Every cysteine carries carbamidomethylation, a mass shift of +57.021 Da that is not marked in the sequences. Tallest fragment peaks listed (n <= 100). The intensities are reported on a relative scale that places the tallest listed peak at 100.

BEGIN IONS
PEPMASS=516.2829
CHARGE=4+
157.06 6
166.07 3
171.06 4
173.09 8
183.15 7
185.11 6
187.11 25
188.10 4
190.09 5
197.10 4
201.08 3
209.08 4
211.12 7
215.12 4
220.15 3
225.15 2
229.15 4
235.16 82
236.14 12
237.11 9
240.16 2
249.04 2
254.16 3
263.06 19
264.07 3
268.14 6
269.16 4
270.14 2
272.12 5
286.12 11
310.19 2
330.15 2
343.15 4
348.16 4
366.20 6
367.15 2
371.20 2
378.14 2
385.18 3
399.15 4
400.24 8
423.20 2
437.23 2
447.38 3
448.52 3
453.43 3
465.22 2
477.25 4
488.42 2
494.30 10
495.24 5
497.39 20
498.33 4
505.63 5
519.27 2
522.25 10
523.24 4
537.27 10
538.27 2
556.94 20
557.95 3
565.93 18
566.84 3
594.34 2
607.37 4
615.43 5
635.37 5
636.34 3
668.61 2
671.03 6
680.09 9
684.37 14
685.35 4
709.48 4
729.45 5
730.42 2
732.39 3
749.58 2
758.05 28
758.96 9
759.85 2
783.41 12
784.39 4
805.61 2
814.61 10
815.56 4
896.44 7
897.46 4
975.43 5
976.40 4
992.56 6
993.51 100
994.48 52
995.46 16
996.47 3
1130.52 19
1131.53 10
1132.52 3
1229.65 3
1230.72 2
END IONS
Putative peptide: YVATLGVEVHPLVFHTNR[Label:13C(6)15N(4)] - 99%
PTMs: a heavy SILAC label on R18
Calculated monoisotopic mass: 2061.1035 Da
Precursor mass error: -0.5 ppm
Matched intensity: 59%
Bonds covered: 14 of 17
Measured neutral mass: 2061.102 Da
Fragment annotation: 185.11 (y1+), 400.24 (y3+), 537.27 (y4+), 684.37 (y5+), 783.41 (y6+), 896.44 (y7+), 993.51 (y8+), 497.39 (y8++), 1130.52 (y9+), 565.93 (y9++), 1229.65 (y10+), 615.43 (y10++), 680.09 (y11++), 729.45 (y12++), 758.05 (y13++), 814.61 (y14++), 263.06 (b2+), 519.27 (y4-H2O+), 556.94 (y9-H2O++), 235.16 (a2+), 538.27 (y4+ 13C), 685.35 (y5+ 13C), 784.39 (y6+ 13C), 897.46 (y7+ 13C), 994.48 (y8+ 13C), 1131.53 (y9+ 13C), 1230.72 (y10+ 13C)

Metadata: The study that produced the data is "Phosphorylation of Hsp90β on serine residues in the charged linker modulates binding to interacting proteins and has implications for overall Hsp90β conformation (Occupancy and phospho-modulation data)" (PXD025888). Sampled organism(s): Homo sapiens. Instrument used: Orbitrap Fusion. Low-resolution MS/MS; allow 0.5 m/z on fragment masses.